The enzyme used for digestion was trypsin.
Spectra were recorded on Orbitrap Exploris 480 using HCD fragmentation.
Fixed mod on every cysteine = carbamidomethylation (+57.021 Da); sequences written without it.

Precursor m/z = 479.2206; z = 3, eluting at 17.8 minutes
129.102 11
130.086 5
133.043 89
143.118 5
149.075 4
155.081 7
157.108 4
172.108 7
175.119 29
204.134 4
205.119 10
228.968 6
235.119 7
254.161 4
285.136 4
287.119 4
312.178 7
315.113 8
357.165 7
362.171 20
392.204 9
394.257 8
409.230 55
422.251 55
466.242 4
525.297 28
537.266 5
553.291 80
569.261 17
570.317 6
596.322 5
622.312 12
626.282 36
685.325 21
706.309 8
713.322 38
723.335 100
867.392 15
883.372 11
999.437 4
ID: RPPAMCPGCPHR, probability 0.99
Precursor error: -2.2 ppm; Backbone bonds with an ion: 9 of 11; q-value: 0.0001; Observed mass: 1434.640 Da; Residues whose order the peaks leave open: R1-P2, P3-A4
Labelled peaks: 133.043 is imm. C(cam), 155.081 is internal PG, 157.108 is y1-H2O, 175.119 is y1, 205.119 is y3^2, 235.119 is internal PH, 254.161 is b2, 285.136 is y4^2, 312.178 is y2, 315.113 is internal CPG, 357.165 is b6^2, 362.171 is y6^2, 392.204 is y3-NH3, 394.257 is a4, 409.230 is y3, 422.251 is b4, 525.297 is a5, 553.291 is b5, 569.261 is y4, 626.282 is y5, 685.325 is a6, 706.309 is y6-NH3, 713.322 is b6, 723.335 is y6, 867.392 is b8, 883.372 is y7